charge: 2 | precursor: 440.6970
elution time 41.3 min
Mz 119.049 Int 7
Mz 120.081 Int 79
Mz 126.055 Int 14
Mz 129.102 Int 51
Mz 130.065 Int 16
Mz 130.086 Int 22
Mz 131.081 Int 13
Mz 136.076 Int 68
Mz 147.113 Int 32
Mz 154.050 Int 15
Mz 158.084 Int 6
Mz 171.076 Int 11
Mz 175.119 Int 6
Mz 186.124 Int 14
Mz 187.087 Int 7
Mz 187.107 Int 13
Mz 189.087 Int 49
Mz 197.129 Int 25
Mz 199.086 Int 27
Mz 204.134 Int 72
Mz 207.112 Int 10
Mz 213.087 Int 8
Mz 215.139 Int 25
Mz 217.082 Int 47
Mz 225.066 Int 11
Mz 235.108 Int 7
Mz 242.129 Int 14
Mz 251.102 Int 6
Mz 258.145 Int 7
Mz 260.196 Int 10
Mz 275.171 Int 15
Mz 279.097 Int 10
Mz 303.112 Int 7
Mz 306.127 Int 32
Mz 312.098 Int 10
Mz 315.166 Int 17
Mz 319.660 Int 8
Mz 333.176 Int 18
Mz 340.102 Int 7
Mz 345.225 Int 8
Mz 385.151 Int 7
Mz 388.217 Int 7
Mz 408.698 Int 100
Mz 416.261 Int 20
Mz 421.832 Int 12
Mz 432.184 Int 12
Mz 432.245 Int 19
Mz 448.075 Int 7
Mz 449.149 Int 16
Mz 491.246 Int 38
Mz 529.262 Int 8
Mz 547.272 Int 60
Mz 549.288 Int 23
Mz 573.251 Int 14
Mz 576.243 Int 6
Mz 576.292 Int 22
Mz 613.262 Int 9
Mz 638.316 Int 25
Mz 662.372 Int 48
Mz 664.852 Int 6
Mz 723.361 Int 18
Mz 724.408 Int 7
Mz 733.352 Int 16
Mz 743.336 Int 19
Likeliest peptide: M[Oxidation]WDVEGK, 0.99
Modifications: oxidation on M1
Chemical formula: C38H57N9O13S
Theoretical neutral mass: 879.3797 Da
Share of listed intensity explained: 38%
Bond coverage: 6 of 6
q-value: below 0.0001
Source protein: acetylornithine transaminase (ARG9, A8J933)
Position in protein: 84-90
Organism: Chlamydomonas reinhardtii
Peak annotations: y1-18 (129.102), y1-17 (130.086), y1 (147.113), y2-18 (186.124), y2-17 (187.107), y2 (204.134), a2 (306.127), y3-18 (315.166), y3 (333.176), b3-64 (385.151), prec-64^2+ (408.698), prec-17^2+ (432.184), y4 (432.245), b3 (449.149), y5-18 (529.262), y5 (547.272), b5-64 (613.262), y6 (733.352)

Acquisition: Species of origin: Chlamydomonas reinhardtii. The sample: material: soluble secretome of mating gametes; extract: SDS-PAGE gel slice, tryptic digest. Digested with trypsin. The measurements were made on Orbitrap Fusion.